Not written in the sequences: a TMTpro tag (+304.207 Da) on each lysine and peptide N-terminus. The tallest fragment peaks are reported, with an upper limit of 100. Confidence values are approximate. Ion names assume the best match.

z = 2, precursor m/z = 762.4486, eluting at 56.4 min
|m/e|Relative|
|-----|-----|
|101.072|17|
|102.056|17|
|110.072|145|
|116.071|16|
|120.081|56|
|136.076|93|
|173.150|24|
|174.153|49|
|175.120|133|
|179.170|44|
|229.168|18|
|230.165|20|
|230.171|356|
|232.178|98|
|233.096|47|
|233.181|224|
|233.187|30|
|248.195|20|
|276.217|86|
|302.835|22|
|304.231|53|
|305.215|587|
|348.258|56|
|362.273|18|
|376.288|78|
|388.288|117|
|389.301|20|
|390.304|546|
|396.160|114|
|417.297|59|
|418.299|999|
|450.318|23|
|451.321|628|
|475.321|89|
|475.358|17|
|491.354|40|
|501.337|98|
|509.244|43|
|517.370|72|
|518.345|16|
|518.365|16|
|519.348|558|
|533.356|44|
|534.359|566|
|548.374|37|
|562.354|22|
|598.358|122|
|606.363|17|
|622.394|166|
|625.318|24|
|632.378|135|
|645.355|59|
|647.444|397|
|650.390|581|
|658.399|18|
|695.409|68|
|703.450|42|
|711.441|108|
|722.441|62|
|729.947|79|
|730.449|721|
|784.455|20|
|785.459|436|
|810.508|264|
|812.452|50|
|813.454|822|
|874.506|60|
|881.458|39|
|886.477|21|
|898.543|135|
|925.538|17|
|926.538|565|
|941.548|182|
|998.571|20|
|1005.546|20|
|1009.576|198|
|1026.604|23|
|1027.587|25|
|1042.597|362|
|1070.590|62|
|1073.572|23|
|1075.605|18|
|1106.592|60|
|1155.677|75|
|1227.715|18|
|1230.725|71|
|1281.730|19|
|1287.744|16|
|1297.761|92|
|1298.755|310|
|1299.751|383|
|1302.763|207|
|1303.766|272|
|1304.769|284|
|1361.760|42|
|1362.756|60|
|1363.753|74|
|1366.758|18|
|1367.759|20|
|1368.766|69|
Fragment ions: 136.076 = immonium Y; 305.215 = tag ion; 390.304 = a1; 396.160 = int(TMY); 418.299 = b1; 451.321 = y1; 491.354 = a2; 501.337 = b2-H2O; 509.244 = int(TMYL); 519.348 = b2; 534.359 = y2-CH4SO; 598.358 = y2; 622.394 = a3; 632.378 = b3-H2O; 647.444 = y3-CH4SO; 650.390 = b3; 711.441 = y3; 730.449 = precursor-CH4SO²⁺; 785.459 = a4; 810.508 = y4-CH4SO; 813.454 = b4; 874.506 = y4; 898.543 = a5; 926.538 = b5; 941.548 = y5-CH4SO; 1005.546 = y5; 1009.576 = b6-CH4SO; 1042.597 = y6-CH4SO; 1073.572 = b6; 1106.592 = y6
Candidate: ITMYLM(ox)K (0.99)
Modifications: oxidation on M6
Chemical formula: C57[13C]14H120N10[15N]4O17S2
Calculated monoisotopic mass: 1522.8748 Da
Explained intensity: 66%
Backbone bonds with an ion: 6 of 6
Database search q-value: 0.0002
Source protein: Sulfide:quinone oxidoreductase, mitochondrial (Sqor, Q9R112)
Protein positions: 412-418
Species: Mus musculus
Stretches of unproven order: none

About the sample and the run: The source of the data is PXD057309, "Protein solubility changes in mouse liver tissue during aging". Species of origin: Mus musculus. Conditions of this sample: run type: fraction series; material: liver; fraction: 22. Proteolytic enzyme: trypsin. Note that the data were acquired on Orbitrap Exploris 480 with HCD fragmentation.